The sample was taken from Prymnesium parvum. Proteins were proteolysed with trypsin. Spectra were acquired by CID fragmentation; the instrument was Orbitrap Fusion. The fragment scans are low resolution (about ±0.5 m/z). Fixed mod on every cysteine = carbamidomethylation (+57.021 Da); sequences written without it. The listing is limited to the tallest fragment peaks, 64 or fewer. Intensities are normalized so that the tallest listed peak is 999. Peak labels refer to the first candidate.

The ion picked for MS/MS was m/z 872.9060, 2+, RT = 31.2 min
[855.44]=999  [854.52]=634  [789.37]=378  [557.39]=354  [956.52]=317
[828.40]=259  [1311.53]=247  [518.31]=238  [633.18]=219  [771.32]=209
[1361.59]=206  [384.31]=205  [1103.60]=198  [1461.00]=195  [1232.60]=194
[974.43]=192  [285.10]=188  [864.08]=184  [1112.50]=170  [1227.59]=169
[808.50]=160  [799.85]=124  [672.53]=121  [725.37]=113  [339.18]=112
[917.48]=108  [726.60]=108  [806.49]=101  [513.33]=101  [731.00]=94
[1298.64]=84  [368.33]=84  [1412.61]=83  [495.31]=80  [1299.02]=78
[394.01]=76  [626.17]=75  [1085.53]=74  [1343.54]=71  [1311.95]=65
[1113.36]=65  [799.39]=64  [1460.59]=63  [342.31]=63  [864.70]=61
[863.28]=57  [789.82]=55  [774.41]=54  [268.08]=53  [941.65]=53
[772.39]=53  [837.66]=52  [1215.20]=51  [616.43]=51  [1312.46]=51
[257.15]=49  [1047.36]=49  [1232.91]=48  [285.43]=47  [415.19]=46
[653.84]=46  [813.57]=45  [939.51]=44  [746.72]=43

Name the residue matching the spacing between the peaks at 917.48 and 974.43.
The gap is 56.95, which matches glycine (G), residue mass 57.02.

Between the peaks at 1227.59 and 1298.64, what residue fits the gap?
The observed gap, 71.05, agrees with the residue mass of alanine (A), 71.04.

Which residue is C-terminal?
K = lysine.

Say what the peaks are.
m/z 518.31: y5
m/z 633.18: y6
m/z 789.37: y8
m/z 917.48: y9
m/z 974.43: y10
m/z 1103.60: y11
m/z 1232.60: y12
m/z 1361.59: y13
m/z 1460.59: y14
m/z 731.00: y14^2
m/z 799.39: y15^2
m/z 285.10: b2
m/z 384.31: b3
m/z 513.33: b4
m/z 771.32: b6
m/z 828.40: b7
m/z 956.52: b8
m/z 1112.50: b10
m/z 1227.59: b11
m/z 1298.64: b12
m/z 1412.61: b13
m/z 616.43: y6-NH3
m/z 1085.53: y11-H2O
m/z 1343.54: y13-H2O
m/z 672.53: y13-H2O^2
m/z 495.31: b4-H2O
m/z 939.51: b8-NH3
m/z 257.15: a2
m/z 864.08: precursor-H2O^2
m/z 1113.36: b10 isotope

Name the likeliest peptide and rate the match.
FHVEEEGKGVDANGEK (prob. 0.99)

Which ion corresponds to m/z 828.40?
m/z 828.40, ion b7, the first 7 residues (FHVEEEG), charge 1+.

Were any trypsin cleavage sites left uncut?
1; cleavage was missed after K8.

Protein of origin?
Phosphoglycerate kinase (AB1Y20_015805, A0AB34K1V0), residues 126 to 141.

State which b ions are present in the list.
b2, b3, b4, b6, b7, b8, b10, b11, b12 and b13.